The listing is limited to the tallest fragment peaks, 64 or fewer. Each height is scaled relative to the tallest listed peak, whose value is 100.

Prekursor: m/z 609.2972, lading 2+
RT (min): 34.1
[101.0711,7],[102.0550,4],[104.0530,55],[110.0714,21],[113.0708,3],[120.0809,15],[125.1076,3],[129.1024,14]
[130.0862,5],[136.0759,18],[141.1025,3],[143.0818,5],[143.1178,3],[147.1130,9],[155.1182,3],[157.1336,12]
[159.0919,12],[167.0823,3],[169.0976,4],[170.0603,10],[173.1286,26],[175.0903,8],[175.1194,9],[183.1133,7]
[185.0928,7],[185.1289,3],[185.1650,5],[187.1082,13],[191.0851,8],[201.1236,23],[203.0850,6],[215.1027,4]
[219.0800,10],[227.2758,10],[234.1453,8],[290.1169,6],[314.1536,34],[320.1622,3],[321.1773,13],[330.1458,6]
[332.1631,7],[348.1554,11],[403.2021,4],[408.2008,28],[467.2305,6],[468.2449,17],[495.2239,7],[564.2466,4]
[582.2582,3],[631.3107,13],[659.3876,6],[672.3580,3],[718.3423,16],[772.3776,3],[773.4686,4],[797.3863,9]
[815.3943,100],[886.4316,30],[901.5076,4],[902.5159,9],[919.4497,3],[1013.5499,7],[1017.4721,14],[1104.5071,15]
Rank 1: LSMAPSYFSSK
Est. probability: 99%
Alternatives: nothing close
Modifications: none
Molecular formula: C55H84N12O17S
Calculated mass: 1216.5798 Da
Share of listed intensity explained: 76%
Cleavages seen: 10 of 10
Precursor neutral mass: 1216.580 Da
Residues the ladder does not order: none
Interpreted peaks:
147.1130  y1 +K
234.1453  y2 +S
321.1773  y3 +S
468.2449  y4 +F
631.3107  y5 +Y
718.3423  y6 +S
815.3943  y7 +P
408.2008  y7++
886.4316  y8 +A
1017.4721  y9 +M
1104.5071  y10 +S
201.1236  b2 +LS
332.1631  b3 +M
403.2021  b4 +A
129.1024  y1-H2O
130.0862  y1-NH3
797.3863  y7-H2O
183.1133  b2-H2O
314.1536  b3-H2O
173.1286  a2
141.1025  int. AP-CO
167.0823  int. PS-H2O
169.0976  int. AP
175.0903  int. MA-CO
185.0928  int. PS
191.0851  int. SM-CO
203.0850  int. MA
219.0800  int. SM
290.1169  int. SMA
330.1458  int. PSY-H2O
348.1554  int. PSY
495.2239  int. PSYF
582.2582  int. PSYFS
104.0530  Imm-M
120.0809  Imm-F
136.0759  Imm-Y

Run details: Cleavage enzyme: trypsin. Spectra were acquired by HCD fragmentation.